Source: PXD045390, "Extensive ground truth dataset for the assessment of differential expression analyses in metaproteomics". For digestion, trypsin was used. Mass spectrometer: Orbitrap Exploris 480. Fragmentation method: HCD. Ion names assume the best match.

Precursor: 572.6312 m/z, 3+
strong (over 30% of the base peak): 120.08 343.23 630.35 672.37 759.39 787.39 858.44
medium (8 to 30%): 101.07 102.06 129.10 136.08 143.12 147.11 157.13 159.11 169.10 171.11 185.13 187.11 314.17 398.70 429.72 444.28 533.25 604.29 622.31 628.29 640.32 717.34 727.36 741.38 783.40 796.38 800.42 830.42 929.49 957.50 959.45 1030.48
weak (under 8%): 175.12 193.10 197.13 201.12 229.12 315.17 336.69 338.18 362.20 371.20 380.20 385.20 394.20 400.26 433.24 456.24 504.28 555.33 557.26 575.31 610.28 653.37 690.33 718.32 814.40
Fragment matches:
mz,ion
147.11,y1+ +K
343.23,y3+ +PV
444.28,y4+ +T
630.35,y6+ +GE
759.39,y7+ +E
380.20,y7++
929.49,y9+ +AV
456.24,b4+
640.32,b6+ +PS
787.39,b7+ +F
394.20,b7++
858.44,b8+ +A
429.72,b8++
957.50,b9+ +V
129.10,y1-H2O+
741.38,y7-H2O+
622.31,b6-H2O+
628.29,b12-NH3++
143.12,int AV-CO
169.10,int PA
171.11,int AV
197.13,int PV
201.12,int VE-CO
229.12,int VE
102.06,Imm-E
120.08,Imm-F
Best hit: MRPAPSFAVEGETPVK
Match confidence: firm, 99%
Matched intensity: 59%
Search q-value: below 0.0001
Taxon: Rhizobium johnstonii
Observed mass: 1714.872 Da
Order not fixed by the main ion series: M1-A4, P5-S6, G11-E12, P14-V15